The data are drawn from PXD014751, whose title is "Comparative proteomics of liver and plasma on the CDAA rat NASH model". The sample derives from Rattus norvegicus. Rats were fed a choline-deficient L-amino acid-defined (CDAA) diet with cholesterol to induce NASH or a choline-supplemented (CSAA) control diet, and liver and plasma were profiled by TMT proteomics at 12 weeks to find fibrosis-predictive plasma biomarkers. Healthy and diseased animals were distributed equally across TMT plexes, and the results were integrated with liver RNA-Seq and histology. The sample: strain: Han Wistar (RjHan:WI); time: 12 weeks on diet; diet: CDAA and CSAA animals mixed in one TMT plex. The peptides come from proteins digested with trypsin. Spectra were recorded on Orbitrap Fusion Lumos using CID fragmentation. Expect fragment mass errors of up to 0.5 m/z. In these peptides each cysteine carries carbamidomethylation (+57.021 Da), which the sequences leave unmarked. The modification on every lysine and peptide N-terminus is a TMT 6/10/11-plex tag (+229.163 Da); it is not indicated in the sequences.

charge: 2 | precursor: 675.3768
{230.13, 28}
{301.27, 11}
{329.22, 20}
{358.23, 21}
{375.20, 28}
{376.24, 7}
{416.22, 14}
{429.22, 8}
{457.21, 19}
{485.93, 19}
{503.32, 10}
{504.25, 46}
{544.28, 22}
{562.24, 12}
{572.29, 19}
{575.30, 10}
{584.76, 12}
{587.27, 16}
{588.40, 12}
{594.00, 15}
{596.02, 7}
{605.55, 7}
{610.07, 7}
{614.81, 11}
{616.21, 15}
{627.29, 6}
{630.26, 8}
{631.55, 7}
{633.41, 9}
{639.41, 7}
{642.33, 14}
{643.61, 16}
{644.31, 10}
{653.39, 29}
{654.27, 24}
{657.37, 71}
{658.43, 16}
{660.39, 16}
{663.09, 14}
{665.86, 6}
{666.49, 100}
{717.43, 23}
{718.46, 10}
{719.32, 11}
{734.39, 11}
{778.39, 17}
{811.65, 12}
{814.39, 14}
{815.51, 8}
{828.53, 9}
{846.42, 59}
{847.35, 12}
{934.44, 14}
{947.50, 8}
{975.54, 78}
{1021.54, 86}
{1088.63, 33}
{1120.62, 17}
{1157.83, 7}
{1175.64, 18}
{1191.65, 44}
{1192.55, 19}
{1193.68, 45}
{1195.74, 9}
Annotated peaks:
precursor-H2O^2 666.49
y(9) 1021.54
b(7) 975.54
b(6) 846.42
y(4) 504.25
b(8) 1088.63
y(3) 375.20
b(5) 717.43
y(3)-NH3 358.23
b(1) 329.22
b(9) 1175.64
b(2) 416.22
y(8) 934.44
y(6) 734.39
a(1) 301.27
b(3) 503.32
b(5) 13C 718.46
y(5) 633.41
b(6)-H2O 828.53
a(7) 947.50
y(3) 13C 376.24
Rank 1: VSSLTEEISR, probability 0.99
Mods: only the fixed ones; Monoisotopic mass: 1348.7401 Da; Mass error: -0.8 ppm; Matched intensity: 47%; Bonds covered: 9 of 9; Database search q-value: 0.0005; Organism: Rattus norvegicus; Observed mass: 1348.739 Da; Specificity: one end was not made by the enzyme; Order not shown by the fragments: none